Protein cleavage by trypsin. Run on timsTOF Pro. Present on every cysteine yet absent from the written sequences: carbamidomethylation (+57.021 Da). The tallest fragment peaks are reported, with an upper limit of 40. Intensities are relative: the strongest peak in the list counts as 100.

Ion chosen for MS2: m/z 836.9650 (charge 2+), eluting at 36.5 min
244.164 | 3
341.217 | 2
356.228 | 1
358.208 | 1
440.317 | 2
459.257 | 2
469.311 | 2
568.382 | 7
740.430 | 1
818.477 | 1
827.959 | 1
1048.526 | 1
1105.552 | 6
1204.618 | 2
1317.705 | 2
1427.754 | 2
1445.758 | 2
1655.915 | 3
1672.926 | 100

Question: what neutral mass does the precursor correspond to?
1671.915 Da, from (m/z − 1.00728) × 2.

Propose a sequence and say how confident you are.
KVQLVGDDLFVTNPK (0.99)

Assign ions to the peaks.
244.16 is y2 | 358.21 is y3 | 459.26 is y4 | 818.48 is y7 | 1048.53 is y9 | 1105.55 is y10 | 1204.62 is y11 | 1317.71 is y12 | 1445.76 is y13 | 356.23 is b3 | 469.31 is b4 | 568.38 is b5 | 740.43 is b7 | 1427.75 is y13-H2O | 827.96 is parent-H2O 2+ | 1672.93 is parent | 341.22 is VQL internal

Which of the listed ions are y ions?
y2, y3, y4, y7, y9, y10, y11, y12 and y13.